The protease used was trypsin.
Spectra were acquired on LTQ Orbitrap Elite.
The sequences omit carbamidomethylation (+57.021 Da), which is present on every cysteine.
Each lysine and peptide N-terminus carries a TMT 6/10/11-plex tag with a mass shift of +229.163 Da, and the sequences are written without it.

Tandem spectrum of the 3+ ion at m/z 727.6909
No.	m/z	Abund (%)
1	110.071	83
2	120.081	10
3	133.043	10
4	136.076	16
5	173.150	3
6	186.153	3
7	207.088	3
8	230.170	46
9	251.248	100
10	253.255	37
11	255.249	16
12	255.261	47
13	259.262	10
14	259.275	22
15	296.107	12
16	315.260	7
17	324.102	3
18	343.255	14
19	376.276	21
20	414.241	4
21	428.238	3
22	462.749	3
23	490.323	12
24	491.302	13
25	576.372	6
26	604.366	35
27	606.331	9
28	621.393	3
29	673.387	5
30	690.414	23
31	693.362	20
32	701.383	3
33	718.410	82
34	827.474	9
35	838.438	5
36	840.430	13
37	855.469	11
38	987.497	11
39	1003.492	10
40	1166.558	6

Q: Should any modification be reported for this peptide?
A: No.

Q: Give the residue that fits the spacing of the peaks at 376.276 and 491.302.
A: A difference of 115.026 is observed; it matches aspartate (D), residue mass 115.027.

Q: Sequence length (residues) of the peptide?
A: A total of 13 residues.

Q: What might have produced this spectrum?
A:
1. LFNNHCYYFSDDK (confidence 99%)

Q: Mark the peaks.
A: 376.276 is y1 | 491.302 is y2 | 606.331 is y3 | 693.362 is y4 | 840.430 is y5 | 1003.492 is y6 | 1166.558 is y7 | 343.255 is b1 | 490.323 is b2 | 604.366 is b3 | 718.410 is b4 | 855.469 is b5 | 428.238 is b5²⁺ | 701.383 is b4-NH3 | 838.438 is b5-NH3 | 315.260 is a1 | 576.372 is a3 | 690.414 is a4 | 827.474 is a5 | 296.107 is internal CY-CO | 324.102 is internal CY | 110.071 is Imm-H | 120.081 is Imm-F | 133.043 is Imm-C(cam) | 136.076 is Imm-Y | 230.170 is intact tag

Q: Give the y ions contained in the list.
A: y1, y2, y3, y4, y5, y6 and y7.

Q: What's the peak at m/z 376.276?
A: The ion y1 accounts for m/z 376.276: the last residue (K), charge 1+.